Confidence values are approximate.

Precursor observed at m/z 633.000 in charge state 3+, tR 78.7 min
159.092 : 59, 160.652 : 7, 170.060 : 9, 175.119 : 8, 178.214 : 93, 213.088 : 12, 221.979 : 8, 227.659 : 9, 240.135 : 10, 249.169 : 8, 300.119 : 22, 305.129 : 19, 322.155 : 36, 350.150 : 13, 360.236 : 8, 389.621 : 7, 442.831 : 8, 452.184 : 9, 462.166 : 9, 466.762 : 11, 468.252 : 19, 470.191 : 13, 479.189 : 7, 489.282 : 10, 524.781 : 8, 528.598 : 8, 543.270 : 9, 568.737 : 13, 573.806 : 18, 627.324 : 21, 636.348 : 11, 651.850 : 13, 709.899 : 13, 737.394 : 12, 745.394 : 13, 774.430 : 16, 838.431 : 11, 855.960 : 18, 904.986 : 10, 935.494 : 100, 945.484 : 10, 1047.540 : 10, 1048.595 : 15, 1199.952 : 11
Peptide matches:
  WYEIEKIPTTFEKGR, secure, 99%
Chemical formula: C89H133N21O25
Backbone bonds with an ion: 11 of 14
Protein: Apolipoprotein D (APOD, F7FST1)
Precursor neutral mass: 1895.978 Da
Order not fixed by the main ion series: I4-K6, K13-G14
Assigned peaks: 159.092 immonium W, 175.119 y1, 322.155 a2, 350.150 b2, 360.236 y3, 468.252 y8++, 479.189 b3, 489.282 y4, 627.324 precursor-NH3+++, 636.348 y5, 709.899 y12++, 737.394 y6, 774.430 y13++, 838.431 y7, 855.960 y14++, 935.494 y8, 945.484 b7-NH3, 1048.595 y9

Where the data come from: Organism of origin: Macaca mulatta. Proteolysis: trypsin. Spectra from Orbitrap Fusion Lumos, fragmentation method HCD.